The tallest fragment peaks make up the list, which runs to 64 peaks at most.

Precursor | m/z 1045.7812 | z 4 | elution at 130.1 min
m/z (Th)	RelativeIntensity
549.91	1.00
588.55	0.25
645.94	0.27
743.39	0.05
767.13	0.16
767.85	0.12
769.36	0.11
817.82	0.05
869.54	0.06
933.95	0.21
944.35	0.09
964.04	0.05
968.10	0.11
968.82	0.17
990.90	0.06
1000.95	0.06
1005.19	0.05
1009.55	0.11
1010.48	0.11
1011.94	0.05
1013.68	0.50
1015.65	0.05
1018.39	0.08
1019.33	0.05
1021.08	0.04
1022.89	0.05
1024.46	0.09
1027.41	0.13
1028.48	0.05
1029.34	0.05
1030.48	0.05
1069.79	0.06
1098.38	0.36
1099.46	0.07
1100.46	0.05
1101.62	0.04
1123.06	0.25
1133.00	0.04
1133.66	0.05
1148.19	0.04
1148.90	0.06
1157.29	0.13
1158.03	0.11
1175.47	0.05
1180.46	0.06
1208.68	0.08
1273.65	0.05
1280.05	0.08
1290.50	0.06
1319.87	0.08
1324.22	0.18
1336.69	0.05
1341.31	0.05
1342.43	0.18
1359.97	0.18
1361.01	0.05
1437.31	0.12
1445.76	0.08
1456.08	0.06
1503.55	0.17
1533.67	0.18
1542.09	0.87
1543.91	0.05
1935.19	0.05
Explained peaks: 743.39: y4, 944.35: y6 +SN, 1098.38: y8 +PG, 549.91: y8++, 933.95: y16++, 990.90: y17++ +N, 1123.06: y19++ +YT, 1180.46: y20++ +D, 1324.22: y22++ +TW, 1445.76: y24++ +QD, 964.04: y24+++, 1503.55: y25++ +D, 1280.05: y30+++, 1175.47: b6, 588.55: b6++, 1290.50: b7 +D, 1533.67: b9 +QD, 767.13: b9++, 817.82: b10++ +T, 968.82: b12++ +WD, 1157.29: b15++ +YTN, 1319.87: b18++ +PNL, 1542.09: b23++, 645.94: b7++ or y3, 1099.46: y8 isotope
Peptide: (tmt)-LNVFK(tmt)N(deam)DQDTWDYTNPNLSGQGDPGSNPNK(tmt)R (65%); alternatively (tmt)-LN(deam)VFK(tmt)NDQDTWDYTNPNLSGQGDPGSNPNK(tmt)R (30%)
Protein's organism: Homo sapiens | Measured neutral mass: 4179.096 Da

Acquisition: Sample source (organism): Homo sapiens. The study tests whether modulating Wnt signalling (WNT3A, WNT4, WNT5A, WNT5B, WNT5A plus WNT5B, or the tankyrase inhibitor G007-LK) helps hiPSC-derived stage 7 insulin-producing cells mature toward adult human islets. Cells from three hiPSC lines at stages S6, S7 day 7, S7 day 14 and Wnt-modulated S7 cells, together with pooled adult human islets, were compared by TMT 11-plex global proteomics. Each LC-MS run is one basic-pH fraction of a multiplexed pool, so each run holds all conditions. The proteins had been digested by trypsin. Which instrument and fragmentation? Orbitrap Fusion and CID. Fragment tolerance: 0.5 m/z.